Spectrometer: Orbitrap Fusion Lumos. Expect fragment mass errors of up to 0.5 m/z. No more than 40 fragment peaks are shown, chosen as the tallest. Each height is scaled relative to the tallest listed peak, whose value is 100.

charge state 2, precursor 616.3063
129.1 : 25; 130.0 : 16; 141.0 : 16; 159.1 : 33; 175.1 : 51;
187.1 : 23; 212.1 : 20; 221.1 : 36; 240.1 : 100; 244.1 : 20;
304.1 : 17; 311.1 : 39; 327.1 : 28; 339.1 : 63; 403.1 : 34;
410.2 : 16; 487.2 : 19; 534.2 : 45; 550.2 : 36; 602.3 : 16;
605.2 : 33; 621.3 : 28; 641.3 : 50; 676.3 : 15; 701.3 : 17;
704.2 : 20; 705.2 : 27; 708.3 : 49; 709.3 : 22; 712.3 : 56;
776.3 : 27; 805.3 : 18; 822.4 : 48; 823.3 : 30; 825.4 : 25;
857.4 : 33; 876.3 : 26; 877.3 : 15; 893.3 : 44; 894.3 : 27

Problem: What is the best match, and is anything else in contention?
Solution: (-h2o)-EQVANSAFVER
Confidence: 99%
Alternatives: none found

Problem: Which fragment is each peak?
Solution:
- 175.1: y1
- 212.1: a2
- 240.1: b2
- 304.1: y2
- 311.1: a3
- 339.1: b3
- 403.1: y3
- 410.2: b4
- 550.2: y4
- 621.3: y5
- 708.3: y6
- 709.3: y6 isotope
- 805.3: y7-NH3
- 822.4: y7
- 823.3: y7 isotope
- 876.3: y8-NH3
- 877.3: y8-NH3 isotope
- 893.3: y8
- 894.3: y8 isotope

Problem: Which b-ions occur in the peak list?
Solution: b2, b3 and b4.

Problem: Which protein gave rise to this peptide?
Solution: Heat shock protein HSP 90-beta (Hsp90ab1, P34058), residues 492 to 502.

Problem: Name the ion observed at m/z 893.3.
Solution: That peak, m/z 893.3, is y8: the last 8 residues (ANSAFVER), charge 1+.